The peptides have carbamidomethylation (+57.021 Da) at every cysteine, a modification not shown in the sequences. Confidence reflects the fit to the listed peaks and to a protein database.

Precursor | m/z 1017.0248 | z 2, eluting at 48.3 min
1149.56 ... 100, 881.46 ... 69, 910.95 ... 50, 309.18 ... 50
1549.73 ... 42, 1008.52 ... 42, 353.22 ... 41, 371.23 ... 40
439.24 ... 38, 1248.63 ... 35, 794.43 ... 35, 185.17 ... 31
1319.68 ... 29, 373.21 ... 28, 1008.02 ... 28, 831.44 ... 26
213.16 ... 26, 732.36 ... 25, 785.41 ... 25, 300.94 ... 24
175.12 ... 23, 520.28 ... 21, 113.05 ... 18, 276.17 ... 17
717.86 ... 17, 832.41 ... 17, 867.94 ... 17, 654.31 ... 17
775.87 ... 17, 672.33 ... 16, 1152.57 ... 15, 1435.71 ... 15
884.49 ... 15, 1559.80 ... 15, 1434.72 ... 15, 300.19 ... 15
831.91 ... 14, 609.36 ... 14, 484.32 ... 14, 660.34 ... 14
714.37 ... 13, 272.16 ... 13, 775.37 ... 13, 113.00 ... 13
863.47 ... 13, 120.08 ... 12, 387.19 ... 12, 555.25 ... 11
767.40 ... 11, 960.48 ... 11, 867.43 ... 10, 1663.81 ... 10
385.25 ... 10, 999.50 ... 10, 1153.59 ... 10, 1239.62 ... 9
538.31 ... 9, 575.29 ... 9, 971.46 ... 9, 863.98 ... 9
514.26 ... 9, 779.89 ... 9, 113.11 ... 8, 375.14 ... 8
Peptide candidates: {"LVSAIDDAVMHSGQAVYTR": "almost certain"}
Error: +14.9 ppm
Protein: DUF664 domain-containing protein (RAK27_10970, A0AAW9K374)
Species: Carnobacterium maltaromaticum
Identified fragments:
y1	175.12
a2	185.17
b2	213.16
int. SAI	272.16
y2	276.17
b3	300.19
b4-H2O	353.22
b4	371.23
int. SAID	387.19
y3	439.24
b5	484.32
y4	538.31
y10++	575.29
y5	609.36
y12++	660.34
b7	714.37
y13++	717.86
b8-H2O	767.40
y14++	775.37
y14++ iso1	775.87
b8	785.41
y7	794.43
y15++	831.91
y15++ iso1	832.41
y16++	867.43
y16++ iso1	867.94
y8	881.46
b9	884.49
y17++	910.95
y18++	960.48
precursor-H2O++	1008.02
precursor-NH3++	1008.52
y10	1149.56
b11	1152.57
b12	1239.62
y11	1248.63
y12	1319.68
y13	1434.72
y13 iso1	1435.71
y14	1549.73

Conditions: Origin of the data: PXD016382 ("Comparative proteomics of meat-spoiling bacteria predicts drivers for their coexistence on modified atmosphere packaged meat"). Cells lysed in 8 M urea by bead beating, reduced (DTT), alkylated (chloroacetamide), trypsin digested, desalted; nanoLC C18 50 min gradient on Q Exactive HF-X, DDA, HCD, positive mode, label-free quantification. Proteins were digested with trypsin. These are HCD spectra acquired on Q Exactive HF-X.